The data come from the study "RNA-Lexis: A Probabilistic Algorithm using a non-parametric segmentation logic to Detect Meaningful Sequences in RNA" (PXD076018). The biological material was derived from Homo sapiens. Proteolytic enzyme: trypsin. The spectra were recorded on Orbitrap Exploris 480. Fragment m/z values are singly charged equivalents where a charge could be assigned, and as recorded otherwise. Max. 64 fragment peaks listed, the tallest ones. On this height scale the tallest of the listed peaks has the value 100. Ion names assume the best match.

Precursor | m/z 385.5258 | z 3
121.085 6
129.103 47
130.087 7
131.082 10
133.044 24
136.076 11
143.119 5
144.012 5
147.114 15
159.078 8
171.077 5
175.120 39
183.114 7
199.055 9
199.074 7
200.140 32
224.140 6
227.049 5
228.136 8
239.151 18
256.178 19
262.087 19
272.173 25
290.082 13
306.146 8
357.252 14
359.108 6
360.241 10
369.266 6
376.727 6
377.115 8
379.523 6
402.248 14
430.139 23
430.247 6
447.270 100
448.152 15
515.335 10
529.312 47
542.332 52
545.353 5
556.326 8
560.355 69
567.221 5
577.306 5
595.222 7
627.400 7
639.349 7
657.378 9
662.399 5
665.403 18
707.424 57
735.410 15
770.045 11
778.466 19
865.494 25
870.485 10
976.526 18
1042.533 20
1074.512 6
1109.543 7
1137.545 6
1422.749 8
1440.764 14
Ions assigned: 131.082: internal SA-CO | 133.044: a1 | 159.078: internal SA | 175.120: y1 | 224.140: y3++ | 262.087: a2 | 290.082: b2 | 306.146: internal SAF | 359.108: b3-H2O | 360.241: y2 | 377.115: b3 | 379.523: prec-H2O+++ | 430.139: b4-H2O | 430.247: y3-NH3 | 447.270: y3 | 448.152: b4 | 560.355: y4 | 595.222: b5 | 707.424: y5 | 778.466: y6 | 865.494: y7 | 976.526: y8-H2O
Top hit: C(+57.02)ESAFLSK(+57.02)R
P(correct): 90%
Modifications: carbamidomethylation on C1 and carbamidomethylation on K8 | Chemical formula: C48H79N15O16S | Explained intensity: 47% | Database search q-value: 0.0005 | Protein's organism: Homo sapiens | Observed mass: 1153.556 Da | Residues the ladder does not order: C1-E2